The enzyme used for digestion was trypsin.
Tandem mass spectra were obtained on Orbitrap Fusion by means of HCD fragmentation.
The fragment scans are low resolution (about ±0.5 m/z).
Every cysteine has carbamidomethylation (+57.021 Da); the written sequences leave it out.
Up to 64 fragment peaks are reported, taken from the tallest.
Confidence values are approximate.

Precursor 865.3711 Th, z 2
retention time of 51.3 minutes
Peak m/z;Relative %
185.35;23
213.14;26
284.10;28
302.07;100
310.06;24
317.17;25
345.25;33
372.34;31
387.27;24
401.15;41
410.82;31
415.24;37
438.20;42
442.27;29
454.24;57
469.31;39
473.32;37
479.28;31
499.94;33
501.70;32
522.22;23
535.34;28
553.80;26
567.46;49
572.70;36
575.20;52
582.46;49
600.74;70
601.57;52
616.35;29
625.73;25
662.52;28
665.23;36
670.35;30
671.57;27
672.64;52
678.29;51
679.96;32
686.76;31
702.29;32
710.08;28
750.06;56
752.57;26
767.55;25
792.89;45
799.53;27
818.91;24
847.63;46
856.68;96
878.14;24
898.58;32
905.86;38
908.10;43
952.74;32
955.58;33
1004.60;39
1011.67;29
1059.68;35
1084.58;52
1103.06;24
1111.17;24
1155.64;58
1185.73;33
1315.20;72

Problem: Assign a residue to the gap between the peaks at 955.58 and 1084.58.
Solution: The gap amounts to 129.00; the matching residue is glutamate (E) at residue mass 129.04.

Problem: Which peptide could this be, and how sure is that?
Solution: ATELCAEGMNAQFCK (confident)

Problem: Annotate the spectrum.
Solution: 284.10: b3-H2O+; 302.07: b3+; 387.27: a4+; 415.24: b4+; 454.24: y3+; 575.20: b5+; 582.46: y4+; 767.55: y6+; 856.68: precursor-H2O++; 898.58: y7+; 955.58: y8+; 1084.58: y9+; 1155.64: y10+